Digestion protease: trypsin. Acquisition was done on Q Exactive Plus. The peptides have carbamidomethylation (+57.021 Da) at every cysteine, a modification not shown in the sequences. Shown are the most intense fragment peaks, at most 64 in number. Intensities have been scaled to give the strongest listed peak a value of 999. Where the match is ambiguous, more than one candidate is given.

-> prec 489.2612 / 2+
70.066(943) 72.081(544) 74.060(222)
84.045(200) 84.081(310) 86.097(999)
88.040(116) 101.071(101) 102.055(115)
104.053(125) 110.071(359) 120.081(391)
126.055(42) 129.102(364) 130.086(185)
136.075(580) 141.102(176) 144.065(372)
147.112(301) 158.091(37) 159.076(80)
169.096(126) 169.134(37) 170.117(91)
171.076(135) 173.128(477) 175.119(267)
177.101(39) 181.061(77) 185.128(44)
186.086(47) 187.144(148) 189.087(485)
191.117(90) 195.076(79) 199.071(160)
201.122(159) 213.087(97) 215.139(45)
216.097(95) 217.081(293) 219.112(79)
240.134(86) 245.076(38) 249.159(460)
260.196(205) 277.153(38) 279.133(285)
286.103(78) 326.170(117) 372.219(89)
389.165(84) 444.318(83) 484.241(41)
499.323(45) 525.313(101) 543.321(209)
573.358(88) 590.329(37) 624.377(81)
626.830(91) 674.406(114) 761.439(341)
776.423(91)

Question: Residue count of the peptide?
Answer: Length: 9 residues.

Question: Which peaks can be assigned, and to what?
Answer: 74.060: imm. T | 84.045: imm. E-H2O | 84.081: imm. K-NH3 | 86.097: imm. L/I | 88.040: a1+ | 102.055: imm. E | 129.102: y1-H2O+ | 130.086: y1-NH3+ | 147.112: y1+ | 189.087: a2+ | 199.071: b2-H2O+ | 217.081: b2+ | 260.196: y2+ | 286.103: b3-H2O+ | 372.219: y7-H2O++ | 389.165: internal STEA | 444.318: y4+ | 573.358: y5+ | 674.406: y6+ | 761.439: y7+

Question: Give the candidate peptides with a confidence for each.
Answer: DTSTEALLK
Match probability: 99%

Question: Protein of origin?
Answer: Transcriptional repressor p66 alpha (Gatad2a, Q8CHY6), residues 123 to 131.

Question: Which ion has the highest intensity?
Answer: The annotation at m/z 86.097 is imm. L/I, which stands for the immonium ion of leucine or isoleucine.